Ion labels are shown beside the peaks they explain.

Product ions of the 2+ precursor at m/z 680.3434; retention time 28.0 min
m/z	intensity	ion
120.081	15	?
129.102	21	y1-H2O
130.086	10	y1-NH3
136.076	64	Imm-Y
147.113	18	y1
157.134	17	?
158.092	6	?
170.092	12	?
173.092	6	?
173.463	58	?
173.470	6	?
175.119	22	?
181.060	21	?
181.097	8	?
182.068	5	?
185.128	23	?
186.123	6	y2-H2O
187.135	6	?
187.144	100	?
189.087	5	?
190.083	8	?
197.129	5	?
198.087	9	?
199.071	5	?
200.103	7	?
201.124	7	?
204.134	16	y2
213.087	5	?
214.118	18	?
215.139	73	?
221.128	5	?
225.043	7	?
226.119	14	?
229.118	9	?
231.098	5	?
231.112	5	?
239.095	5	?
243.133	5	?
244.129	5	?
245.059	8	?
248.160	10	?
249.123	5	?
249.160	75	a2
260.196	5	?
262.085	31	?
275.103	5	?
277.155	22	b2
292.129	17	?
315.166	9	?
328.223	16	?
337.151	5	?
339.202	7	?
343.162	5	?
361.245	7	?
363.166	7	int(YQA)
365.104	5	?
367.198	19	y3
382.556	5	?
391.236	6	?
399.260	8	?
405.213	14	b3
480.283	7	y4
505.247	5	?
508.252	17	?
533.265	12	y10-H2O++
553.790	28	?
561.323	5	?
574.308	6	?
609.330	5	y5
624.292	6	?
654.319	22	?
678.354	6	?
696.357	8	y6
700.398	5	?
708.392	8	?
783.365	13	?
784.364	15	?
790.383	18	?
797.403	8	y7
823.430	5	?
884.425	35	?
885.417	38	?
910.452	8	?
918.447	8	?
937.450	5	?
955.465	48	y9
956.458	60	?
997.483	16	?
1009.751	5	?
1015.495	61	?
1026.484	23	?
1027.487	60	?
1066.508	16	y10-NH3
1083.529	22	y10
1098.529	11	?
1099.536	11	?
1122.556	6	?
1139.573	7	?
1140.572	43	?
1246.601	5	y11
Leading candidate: IYQASTSELYGK (99%)
Modifications: none
Error: +0.3 ppm
Matched intensity: 25%
Likely also present: GGVEPQSENVWR/2 at m/z 679.33, with 175.119: y1, 214.118: b3, 343.162: b4, 574.308: y4, 790.383: y6, 918.447: y7, 1015.495: y8

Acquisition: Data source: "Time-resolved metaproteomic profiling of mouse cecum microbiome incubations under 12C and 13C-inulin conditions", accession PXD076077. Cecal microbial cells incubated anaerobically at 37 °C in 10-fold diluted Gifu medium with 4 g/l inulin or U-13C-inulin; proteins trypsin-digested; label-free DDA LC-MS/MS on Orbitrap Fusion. Enzymatic digestion was performed using trypsin. Recorded with HCD fragmentation (instrument: Orbitrap Fusion).